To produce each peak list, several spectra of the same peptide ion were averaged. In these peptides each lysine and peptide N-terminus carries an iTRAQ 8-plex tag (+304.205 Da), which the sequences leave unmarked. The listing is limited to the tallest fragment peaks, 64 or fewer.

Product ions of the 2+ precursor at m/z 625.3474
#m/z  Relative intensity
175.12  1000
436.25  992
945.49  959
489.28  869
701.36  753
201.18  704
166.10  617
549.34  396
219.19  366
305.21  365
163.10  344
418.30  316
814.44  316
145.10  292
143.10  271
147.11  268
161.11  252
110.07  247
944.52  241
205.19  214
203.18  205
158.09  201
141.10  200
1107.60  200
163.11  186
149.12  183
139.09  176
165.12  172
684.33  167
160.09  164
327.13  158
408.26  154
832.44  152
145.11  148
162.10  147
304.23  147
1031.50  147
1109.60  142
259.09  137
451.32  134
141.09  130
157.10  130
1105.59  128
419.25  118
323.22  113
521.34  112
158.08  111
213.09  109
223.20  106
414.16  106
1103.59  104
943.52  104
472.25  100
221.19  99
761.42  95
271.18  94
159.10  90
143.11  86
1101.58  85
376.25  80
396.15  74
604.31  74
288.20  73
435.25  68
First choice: MIPDNSLR (confidence 99%)
Modifications: only the fixed ones
Matched intensity: 40%
Bond coverage: 6 of 7
Organism: Escherichia coli
Identified fragments: 175.12: y(1); 288.20: y(2); 489.28: y(4); 604.31: y(5); 701.36: y(6); 814.44: y(7); 436.25: b(1); 549.34: b(2); 761.42: b(4); 158.09: y(1)-NH3; 271.18: y(2)-NH3; 472.25: y(4)-NH3; 684.33: y(6)-NH3; 408.26: a(1); 521.34: a(2); 213.09: internal-PD; 327.13: internal-PDN; 414.16: internal-PDNS; 305.21: whole tag

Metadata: The biological source of the sample is Escherichia coli. Acquired with HCD fragmentation.